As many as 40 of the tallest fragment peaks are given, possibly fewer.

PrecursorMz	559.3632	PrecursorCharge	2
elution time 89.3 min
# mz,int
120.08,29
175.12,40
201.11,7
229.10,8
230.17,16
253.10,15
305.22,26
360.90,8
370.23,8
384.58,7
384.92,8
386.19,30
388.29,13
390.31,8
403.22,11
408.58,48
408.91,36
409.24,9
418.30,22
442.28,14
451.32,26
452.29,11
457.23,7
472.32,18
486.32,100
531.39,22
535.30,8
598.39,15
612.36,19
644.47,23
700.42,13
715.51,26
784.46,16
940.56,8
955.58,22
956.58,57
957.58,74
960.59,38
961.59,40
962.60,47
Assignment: (tmtpro)-IILAPMR (confidence 98%)
Molecular formula: C45[13C]7H93N11[15N]2O11S
Theoretical neutral mass: 1116.7014 Da
Precursor mass error: +9.4 ppm
Cleavages seen: 5 of 6
Precursor neutral mass: 1116.712 Da
Order not fixed by the main ion series: P5-M6
Peaks accounted for: {"175.12": "y1+", "403.22": "y3+", "700.42": "y6+", "418.30": "b1+", "531.39": "b2+", "644.47": "b3+", "715.51": "b4+", "386.19": "y3-NH3+", "457.23": "y4-NH3+", "390.31": "a1+", "305.22": "whole tag"}

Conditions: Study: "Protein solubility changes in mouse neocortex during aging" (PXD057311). Taxon: Mus musculus. The sample: run type: fraction series; material: neocortex; fraction: basic pH fraction 30. Digestion: trypsin. Precursors were fragmented using HCD; instrument: Orbitrap Exploris 480.